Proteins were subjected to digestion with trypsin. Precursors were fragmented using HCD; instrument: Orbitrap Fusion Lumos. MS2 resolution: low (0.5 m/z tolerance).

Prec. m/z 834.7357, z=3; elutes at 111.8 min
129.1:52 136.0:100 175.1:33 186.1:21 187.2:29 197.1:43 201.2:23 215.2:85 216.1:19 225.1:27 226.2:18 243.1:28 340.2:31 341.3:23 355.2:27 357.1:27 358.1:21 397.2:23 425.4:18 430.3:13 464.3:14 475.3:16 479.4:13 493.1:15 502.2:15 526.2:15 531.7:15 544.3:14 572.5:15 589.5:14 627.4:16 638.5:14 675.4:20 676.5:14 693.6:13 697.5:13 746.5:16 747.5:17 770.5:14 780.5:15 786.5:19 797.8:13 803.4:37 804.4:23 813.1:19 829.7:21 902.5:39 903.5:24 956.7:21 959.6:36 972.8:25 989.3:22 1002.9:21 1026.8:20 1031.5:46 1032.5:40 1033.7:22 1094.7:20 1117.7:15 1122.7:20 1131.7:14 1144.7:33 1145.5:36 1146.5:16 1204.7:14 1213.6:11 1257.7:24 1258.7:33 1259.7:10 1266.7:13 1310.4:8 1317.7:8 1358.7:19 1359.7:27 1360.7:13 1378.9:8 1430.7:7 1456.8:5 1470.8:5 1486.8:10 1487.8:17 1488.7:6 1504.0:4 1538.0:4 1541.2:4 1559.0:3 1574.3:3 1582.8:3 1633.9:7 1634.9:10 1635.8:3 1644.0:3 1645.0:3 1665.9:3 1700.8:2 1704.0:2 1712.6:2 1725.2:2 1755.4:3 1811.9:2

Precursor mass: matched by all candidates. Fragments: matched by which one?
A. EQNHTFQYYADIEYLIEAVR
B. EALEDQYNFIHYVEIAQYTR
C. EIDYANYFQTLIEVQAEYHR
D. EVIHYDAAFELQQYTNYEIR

Selected: C, EIDYANYFQTLIEVQAEYHR.

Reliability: almost certain, 99%
Assigned peaks: 136.0 is Imm-Y, 175.1 is y1, 215.2 is a2, 225.1 is b2-H2O, 243.1 is b2, 340.2 is b3-H2O, 475.3 is y3, 675.4 is y5, 803.4 is y6, 804.4 is y6 isotope, 902.5 is y7, 903.5 is y7 isotope, 1031.5 is y8, 1144.7 is y9, 1257.7 is y10, 1358.7 is y11 or b11, 1486.8 is y12, 1582.8 is b13-H2O, 1633.9 is y13